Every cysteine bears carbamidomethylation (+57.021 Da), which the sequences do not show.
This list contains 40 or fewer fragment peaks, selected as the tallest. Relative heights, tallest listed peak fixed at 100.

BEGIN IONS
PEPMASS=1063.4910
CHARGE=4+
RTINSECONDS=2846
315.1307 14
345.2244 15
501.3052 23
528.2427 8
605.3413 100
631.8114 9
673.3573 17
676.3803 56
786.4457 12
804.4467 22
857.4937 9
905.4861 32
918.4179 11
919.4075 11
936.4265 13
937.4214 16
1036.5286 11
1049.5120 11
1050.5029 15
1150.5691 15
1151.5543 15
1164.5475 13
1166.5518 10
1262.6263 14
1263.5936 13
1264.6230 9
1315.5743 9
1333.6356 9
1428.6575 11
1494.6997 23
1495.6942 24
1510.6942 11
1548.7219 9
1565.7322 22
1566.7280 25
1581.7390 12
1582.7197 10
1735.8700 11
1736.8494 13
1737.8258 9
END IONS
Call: LCGSGFQSVINVAQDFLTGDCDIGIAGGTENM(ox)TQAPYAVR picked at isotope +2 (prob. 40%) / LCGSGFQSVIN(deam)VAQDFLTGDCDIGIAGGTENM(ox)TQAPYAVR picked at isotope +1 (prob. 30%) / LCGSGFQSVINVAQ(deam)DFLTGDCDIGIAGGTENM(ox)TQAPYAVR picked at isotope +1 (prob. 20%)
Source protein: Acetyl-CoA C-acetyltransferase (M513_10372, A0A085NEL3)
Protein's organism: Trichuris suis
Measured neutral mass: 4249.935 Da (M+2 peak)
Marked peaks (first sequence): 315.13 internal AQD | 345.22 y3 | 605.34 y5 | 676.38 y6 | 804.45 y7 | 905.49 y8 | 918.42 b9-H2O | 919.41 b9-NH3 | 936.43 b9 | 937.42 b9+i | 1049.51 b10 | 1166.55 y10 | 1262.63 b12 | 1263.59 y24²⁺ | 1510.69 y14 | 1581.74 y15

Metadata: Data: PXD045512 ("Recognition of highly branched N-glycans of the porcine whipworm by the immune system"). Species: Trichuris suis. Proteins were digested with trypsin. Instrument | Q Exactive.